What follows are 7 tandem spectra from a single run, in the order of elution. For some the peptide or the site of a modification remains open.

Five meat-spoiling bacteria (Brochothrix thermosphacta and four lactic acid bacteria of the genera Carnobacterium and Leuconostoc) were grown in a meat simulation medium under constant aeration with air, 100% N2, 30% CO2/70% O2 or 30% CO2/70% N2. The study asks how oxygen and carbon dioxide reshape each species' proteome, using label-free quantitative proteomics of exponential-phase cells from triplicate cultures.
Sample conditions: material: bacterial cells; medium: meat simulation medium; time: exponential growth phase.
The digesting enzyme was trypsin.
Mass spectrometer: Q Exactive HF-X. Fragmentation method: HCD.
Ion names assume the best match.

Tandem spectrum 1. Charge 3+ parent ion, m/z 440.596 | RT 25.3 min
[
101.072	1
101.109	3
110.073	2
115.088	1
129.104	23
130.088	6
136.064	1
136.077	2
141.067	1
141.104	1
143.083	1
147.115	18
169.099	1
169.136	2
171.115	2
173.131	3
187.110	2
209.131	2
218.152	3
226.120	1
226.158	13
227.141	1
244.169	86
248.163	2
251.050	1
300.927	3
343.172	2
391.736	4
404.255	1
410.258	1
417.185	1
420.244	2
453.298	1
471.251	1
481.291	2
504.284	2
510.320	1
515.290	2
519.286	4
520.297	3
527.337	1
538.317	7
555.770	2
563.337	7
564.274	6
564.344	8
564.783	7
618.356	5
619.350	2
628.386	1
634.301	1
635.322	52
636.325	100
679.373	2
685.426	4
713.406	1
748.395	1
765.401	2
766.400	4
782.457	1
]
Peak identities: 147.115 [y1 +K], 628.386 [y5], 782.457 [y7 +PG], 391.736 [y7^2], 420.244 [y8^2 +G], 410.258 [b4], 481.291 [b5 +A], 538.317 [b6 +G], 129.104 [y1-H2O], 130.088 [y1-NH3], 520.297 [b6-H2O], 618.356 [b7-NH3], 453.298 [a5], 510.320 [a6], 101.109 [imm. K]
First choice: GRPVAGPGN[+0.9840]RPLK
Probability: 65%

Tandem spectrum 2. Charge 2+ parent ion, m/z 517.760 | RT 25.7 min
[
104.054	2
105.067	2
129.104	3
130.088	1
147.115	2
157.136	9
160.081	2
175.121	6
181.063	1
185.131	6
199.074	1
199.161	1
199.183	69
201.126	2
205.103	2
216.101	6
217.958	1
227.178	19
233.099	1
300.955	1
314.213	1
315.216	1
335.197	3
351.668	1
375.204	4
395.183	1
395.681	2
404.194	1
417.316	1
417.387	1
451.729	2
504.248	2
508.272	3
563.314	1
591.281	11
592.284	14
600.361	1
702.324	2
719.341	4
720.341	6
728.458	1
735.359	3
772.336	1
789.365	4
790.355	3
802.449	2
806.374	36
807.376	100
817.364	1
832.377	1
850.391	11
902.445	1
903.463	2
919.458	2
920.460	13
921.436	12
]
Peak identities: 147.115 [y1 +K], 335.197 [y3 +TS], 563.314 [y5 +EV], 735.359 [y7 +GD], 850.391 [y8 +D], 921.436 [y9 +A], 185.131 [b2 +IA], 129.104 [y1-H2O], 130.088 [y1-NH3], 832.377 [y8-H2O], 157.136 [a2]
First choice: IADGDEVTSK
Probability: 85%
Share of listed intensity explained: 13%

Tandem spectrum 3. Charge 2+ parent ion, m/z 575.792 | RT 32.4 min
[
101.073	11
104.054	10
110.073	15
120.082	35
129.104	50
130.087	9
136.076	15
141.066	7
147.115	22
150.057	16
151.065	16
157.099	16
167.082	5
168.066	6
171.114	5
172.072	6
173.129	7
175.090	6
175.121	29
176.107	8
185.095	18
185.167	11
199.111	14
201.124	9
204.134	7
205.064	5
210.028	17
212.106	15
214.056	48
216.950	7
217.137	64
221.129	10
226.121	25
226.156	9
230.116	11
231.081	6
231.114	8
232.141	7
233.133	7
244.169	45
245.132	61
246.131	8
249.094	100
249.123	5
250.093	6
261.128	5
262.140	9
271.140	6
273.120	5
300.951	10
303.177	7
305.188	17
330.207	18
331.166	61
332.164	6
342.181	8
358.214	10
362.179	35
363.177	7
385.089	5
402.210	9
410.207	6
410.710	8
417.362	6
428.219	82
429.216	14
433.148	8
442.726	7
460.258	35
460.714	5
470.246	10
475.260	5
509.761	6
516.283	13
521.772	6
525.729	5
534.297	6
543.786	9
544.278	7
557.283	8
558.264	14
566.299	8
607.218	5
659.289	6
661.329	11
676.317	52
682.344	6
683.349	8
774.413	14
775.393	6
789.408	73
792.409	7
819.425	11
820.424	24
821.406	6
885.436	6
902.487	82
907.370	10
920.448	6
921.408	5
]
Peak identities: no ion series assigned
First choice: unknown

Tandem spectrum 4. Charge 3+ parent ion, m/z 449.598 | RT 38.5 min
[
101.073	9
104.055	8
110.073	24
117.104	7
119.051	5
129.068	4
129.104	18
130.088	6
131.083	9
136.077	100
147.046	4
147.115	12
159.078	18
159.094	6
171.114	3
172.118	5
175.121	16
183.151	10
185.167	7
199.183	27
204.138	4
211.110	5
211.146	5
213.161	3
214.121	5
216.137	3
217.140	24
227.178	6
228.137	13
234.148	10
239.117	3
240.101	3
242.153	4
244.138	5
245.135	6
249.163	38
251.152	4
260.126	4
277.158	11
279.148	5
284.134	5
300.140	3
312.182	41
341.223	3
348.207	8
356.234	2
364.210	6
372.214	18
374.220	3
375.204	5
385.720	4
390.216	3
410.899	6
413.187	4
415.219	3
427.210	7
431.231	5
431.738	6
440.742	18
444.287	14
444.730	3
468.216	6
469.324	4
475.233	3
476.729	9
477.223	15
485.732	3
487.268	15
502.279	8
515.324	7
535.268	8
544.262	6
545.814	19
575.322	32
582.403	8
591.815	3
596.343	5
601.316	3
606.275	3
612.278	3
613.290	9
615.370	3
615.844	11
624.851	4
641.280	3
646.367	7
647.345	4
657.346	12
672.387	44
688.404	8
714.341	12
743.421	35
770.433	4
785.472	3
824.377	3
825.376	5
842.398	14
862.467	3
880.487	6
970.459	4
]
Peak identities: 175.121 [y1 +R], 390.216 [y3 +TN], 487.268 [y4 +P], 244.138 [y4^2], 601.316 [y5 +N], 356.234 [b3 +KNI], 469.324 [b4 +I], 582.403 [b5 +I], 136.077 [imm. Y]
First choice: KNIIIYNPTNR as its M+1 isotope
Probability: 55%

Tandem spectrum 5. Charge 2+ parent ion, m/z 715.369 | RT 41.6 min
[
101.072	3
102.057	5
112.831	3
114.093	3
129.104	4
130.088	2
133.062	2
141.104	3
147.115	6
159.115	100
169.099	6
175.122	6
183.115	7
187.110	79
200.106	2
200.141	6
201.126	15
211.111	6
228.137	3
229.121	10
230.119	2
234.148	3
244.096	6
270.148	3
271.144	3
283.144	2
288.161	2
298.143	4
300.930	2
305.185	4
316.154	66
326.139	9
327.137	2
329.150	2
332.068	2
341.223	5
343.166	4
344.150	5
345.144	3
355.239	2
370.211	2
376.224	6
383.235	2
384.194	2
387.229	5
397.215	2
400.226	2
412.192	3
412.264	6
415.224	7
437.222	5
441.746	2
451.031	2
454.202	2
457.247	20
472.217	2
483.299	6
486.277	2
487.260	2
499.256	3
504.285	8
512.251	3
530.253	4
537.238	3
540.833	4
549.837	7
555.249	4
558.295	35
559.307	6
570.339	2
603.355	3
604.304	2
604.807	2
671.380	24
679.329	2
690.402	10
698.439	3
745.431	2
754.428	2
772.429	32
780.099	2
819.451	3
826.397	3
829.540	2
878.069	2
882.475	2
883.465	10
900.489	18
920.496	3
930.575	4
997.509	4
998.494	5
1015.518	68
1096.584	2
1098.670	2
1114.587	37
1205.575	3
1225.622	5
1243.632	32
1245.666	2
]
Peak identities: 147.115 [y1 +K], 400.226 [y4 +N[-17.0265]GV], 457.247 [y5 +G], 558.295 [y6 +T], 671.380 [y7 +L], 772.429 [y8 +T], 900.489 [y9 +Q], 1015.518 [y10 +D], 1114.587 [y11 +V], 1243.632 [y12 +E], 187.110 [b2 +SV], 316.154 [b3 +E], 415.224 [b4 +V], 530.253 [b5 +D], 129.104 [y1-H2O], 130.088 [y1-NH3], 882.475 [y9-H2O], 883.465 [y9-NH3], 441.746 [y9-H2O^2], 997.509 [y10-H2O], 998.494 [y10-NH3], 499.256 [y10-H2O^2], 1096.584 [y11-H2O], 1225.622 [y12-H2O], 169.099 [b2-H2O], 298.143 [b3-H2O], 397.215 [b4-H2O], 159.115 [a2], 288.161 [a3], 387.229 [a4], 201.126 [internal VE-CO], 211.111 [internal VE-H2O], 229.121 [internal VE], 244.096 [internal DQ], 326.139 [internal EVD-H2O], 343.166 [internal VDQ], 344.150 [internal EVD], 345.144 [internal DQT], 101.072 [imm. Q], 102.057 [imm. E]
First choice: SVEVDQTLTGN[-17.0265]GVK
Probability: 70%

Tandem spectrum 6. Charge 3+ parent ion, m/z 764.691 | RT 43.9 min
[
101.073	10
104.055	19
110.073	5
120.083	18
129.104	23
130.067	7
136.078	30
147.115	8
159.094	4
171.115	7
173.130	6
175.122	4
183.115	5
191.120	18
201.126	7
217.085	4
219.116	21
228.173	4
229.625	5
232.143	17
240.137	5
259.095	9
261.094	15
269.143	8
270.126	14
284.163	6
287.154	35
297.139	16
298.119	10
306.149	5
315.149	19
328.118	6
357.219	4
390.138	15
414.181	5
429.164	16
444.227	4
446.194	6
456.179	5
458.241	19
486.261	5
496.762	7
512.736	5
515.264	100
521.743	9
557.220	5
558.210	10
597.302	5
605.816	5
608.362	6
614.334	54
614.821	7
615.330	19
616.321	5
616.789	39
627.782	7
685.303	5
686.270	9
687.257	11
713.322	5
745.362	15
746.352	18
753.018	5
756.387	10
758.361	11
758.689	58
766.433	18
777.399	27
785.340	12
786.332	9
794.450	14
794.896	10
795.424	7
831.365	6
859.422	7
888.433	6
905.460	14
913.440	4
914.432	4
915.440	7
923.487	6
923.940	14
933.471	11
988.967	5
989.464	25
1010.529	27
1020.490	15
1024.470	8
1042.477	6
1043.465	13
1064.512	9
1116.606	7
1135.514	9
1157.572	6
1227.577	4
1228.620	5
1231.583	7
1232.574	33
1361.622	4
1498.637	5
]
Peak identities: 175.122 [y1 +R], 232.143 [y2 +G], 458.241 [y4 +PE], 229.625 [y4^2], 515.264 [y5 +G], 614.334 [y6 +V], 777.399 [y7 +Y], 905.460 [y8 +Q], 1020.490 [y9 +D], 1135.514 [y10 +N[+0.9840]], 1232.574 [y11 +P], 616.789 [y11^2], 1361.622 [y12 +E], 745.362 [y13^2 +K], 794.896 [y14^2 +V], 859.422 [y15^2 +E], 923.940 [y16^2 +E], 989.464 [y17^2 +M], 315.149 [b2 +QW], 446.194 [b3 +M], 597.302 [y6-NH3], 888.433 [y8-NH3], 444.227 [y8-H2O^2], 297.139 [b2-H2O], 298.119 [b2-NH3], 429.164 [b3-NH3], 557.220 [b4-H2O], 558.210 [b4-NH3], 686.270 [b5-H2O], 687.257 [b5-NH3], 785.340 [b6-H2O], 786.332 [b6-NH3], 913.440 [b7-H2O], 1042.477 [b8-H2O], 1043.465 [b8-NH3], 521.743 [b8-H2O^2], 627.782 [b10-H2O^2], 685.303 [b11-H2O^2], 1498.637 [b12-NH3], 101.073 [a1], 287.154 [a2], 758.689 [parent-H2O^3], 228.173 [internal VK], 259.095 [internal EE], 261.094 [internal ME], 328.118 [internal PN[+0.9840]D], 357.219 [internal EVK], 390.138 [internal MEE], 456.179 [internal PN[+0.9840]DQ], 486.261 [internal EEVK], 104.055 [imm. M], 136.078 [imm. Y], 159.094 [imm. W]
First choice: QWMEEVKEPN[+0.9840]DQYVGPEGR
Probability: 99%
Share of listed intensity explained: 66%

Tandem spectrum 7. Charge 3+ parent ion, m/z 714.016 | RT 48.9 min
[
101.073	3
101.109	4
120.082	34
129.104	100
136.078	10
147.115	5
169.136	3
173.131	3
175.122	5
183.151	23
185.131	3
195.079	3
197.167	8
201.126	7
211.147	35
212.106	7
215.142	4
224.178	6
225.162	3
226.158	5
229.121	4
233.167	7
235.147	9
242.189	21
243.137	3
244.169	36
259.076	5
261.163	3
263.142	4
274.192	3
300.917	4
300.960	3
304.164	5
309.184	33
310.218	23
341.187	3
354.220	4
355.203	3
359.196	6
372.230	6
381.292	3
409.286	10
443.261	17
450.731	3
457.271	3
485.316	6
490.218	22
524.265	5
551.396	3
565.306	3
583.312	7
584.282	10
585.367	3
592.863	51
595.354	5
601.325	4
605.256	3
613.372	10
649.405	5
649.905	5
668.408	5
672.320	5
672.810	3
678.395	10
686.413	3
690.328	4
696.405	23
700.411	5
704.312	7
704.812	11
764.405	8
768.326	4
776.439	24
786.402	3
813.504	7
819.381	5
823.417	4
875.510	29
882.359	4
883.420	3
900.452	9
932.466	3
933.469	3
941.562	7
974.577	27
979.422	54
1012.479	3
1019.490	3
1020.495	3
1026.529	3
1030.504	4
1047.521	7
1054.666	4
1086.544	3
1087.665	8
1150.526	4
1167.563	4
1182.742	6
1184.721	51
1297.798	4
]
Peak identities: 175.122 [y1 +R], 304.164 [y2 +E], 605.256 [y5 +DGE], 768.326 [y6 +Y], 882.359 [y7 +N], 979.422 [y8 +P], 490.218 [y8^2], 1012.479 [y17^2], 229.121 [b2 +DL], 786.402 [b7], 900.452 [b8 +N], 450.731 [b8^2], 1047.521 [b9 +F], 524.265 [b9^2], 883.420 [b8-NH3], 1030.504 [b9-NH3], 201.126 [a2], 101.109 [imm. K], 120.082 [imm. F], 136.078 [imm. Y]
First choice: DLNKDTVNFIPNYDGEER as its M+1 isotope
Probability: 99%
Share of listed intensity explained: 19%